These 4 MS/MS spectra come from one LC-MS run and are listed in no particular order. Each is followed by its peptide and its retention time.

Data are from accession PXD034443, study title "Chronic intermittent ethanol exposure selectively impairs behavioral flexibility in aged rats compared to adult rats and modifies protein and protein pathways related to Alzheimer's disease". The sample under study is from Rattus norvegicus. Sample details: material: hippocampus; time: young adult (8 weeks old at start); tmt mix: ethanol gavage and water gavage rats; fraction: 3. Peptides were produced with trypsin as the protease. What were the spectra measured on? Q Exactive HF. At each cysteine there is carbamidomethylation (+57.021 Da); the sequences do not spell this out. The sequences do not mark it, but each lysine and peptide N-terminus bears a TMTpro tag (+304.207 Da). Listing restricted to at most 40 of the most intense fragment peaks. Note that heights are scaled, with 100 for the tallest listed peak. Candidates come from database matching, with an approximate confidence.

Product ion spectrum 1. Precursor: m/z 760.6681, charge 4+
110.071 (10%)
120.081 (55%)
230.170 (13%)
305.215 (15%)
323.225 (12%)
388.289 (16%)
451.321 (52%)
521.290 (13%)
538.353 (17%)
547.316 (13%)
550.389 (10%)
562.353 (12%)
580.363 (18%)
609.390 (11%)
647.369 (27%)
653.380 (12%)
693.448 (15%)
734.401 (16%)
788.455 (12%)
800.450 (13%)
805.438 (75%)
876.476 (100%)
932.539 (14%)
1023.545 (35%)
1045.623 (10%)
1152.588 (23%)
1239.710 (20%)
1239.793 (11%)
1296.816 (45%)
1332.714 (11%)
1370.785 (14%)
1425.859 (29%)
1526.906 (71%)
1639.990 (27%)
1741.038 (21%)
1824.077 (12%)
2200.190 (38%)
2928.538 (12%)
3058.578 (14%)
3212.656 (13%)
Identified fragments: 120.081 is Imm-F, 305.215 is intact tag, 451.321 is y1, 521.290 is b2, 562.353 is y2-H2O, 580.363 is y2, 693.448 is y3, 734.401 is b4, 805.438 is b5, 876.476 is b6, 1023.545 is b7, 1152.588 is b8, 1239.793 is y5, 1296.816 is y6, 1425.859 is y7, 1526.906 is y8, 1639.990 is y9, 1741.038 is y10, 1824.077 is y11-CH4SO
ID: ESVNAAFEM(ox)TLTEGNKLEK
Certainty: 0.99
RT: 85.3 min

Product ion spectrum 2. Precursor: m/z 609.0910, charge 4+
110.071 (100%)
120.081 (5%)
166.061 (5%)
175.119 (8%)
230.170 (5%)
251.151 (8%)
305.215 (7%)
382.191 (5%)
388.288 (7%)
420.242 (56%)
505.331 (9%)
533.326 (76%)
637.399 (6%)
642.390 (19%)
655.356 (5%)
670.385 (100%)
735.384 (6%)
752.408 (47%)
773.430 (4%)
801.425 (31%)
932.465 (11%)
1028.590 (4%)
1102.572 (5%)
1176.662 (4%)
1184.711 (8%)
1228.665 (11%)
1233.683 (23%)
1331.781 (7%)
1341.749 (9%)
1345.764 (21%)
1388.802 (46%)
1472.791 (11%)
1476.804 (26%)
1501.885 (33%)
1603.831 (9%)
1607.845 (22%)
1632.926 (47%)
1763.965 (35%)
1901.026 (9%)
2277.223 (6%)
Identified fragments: 110.071 is Imm-H, 120.081 is Imm-F, 175.119 is y1, 251.151 is int. IH, 305.215 is intact tag, 382.191 is int. IHM, 420.242 is b1, 505.331 is a2, 533.326 is b2, 637.399 is int. GFK, 642.390 is a3, 655.356 is y5, 670.385 is b3, 735.384 is y6-NH3, 752.408 is y6, 773.430 is a4, 801.425 is b4, 932.465 is b5, 1102.572 is b7, 1184.711 is y7, 1331.781 is y8, 1388.802 is y9, 1501.885 is y10, 1632.926 is y11, 1763.965 is y12, 1901.026 is y13
ID: DIHMMLGFKPGLYFR
Certainty: 0.99
RT: 92.5 min

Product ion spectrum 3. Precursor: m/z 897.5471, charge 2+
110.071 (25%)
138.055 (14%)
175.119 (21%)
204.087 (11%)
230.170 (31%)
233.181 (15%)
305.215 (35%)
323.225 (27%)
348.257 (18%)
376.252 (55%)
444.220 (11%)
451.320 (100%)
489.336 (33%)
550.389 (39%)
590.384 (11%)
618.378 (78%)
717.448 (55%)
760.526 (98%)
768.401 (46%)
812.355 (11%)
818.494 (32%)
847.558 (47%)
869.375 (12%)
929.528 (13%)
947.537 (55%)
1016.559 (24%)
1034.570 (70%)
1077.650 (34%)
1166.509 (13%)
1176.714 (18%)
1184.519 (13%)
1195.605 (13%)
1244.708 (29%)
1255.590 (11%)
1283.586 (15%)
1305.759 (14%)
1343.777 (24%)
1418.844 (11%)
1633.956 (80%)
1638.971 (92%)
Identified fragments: 305.215 is intact tag, 348.257 is a1, 376.252 is b1, 451.320 is y1, 489.336 is b2, 550.389 is y2, 590.384 is a3, 618.378 is b3, 717.448 is b4, 760.526 is y4, 818.494 is b5, 847.558 is y5, 929.528 is b6-H2O, 947.537 is b6, 1016.559 is b7-H2O, 1034.570 is b7, 1077.650 is y7, 1176.714 is y8, 1244.708 is b9, 1305.759 is y9, 1343.777 is b10, 1418.844 is y10
ID: ALEVTESPLVK
Certainty: 0.99
RT: 84.0 min

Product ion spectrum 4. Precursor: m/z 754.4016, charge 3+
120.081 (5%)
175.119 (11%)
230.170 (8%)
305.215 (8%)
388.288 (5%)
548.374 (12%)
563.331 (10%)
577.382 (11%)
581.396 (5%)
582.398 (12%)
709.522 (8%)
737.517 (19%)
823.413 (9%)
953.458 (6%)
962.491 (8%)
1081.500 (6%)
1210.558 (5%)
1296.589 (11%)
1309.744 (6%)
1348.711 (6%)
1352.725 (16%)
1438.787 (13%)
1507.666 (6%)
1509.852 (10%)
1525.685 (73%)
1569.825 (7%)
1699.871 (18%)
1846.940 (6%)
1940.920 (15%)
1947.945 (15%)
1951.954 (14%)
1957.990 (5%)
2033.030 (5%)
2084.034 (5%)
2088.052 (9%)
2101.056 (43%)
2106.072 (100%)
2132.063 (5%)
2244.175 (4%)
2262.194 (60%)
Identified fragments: 120.081 is Imm-F, 175.119 is y1, 305.215 is intact tag, 563.331 is y4, 709.522 is a1, 737.517 is b1, 823.413 is y6, 1081.500 is y8, 1296.589 is y10, 1309.744 is b6, 1438.787 is b7, 1507.666 is y12-NH3, 1569.825 is b8
ID: KPMSQEEMEFIQR
Certainty: 0.99
RT: 66.7 min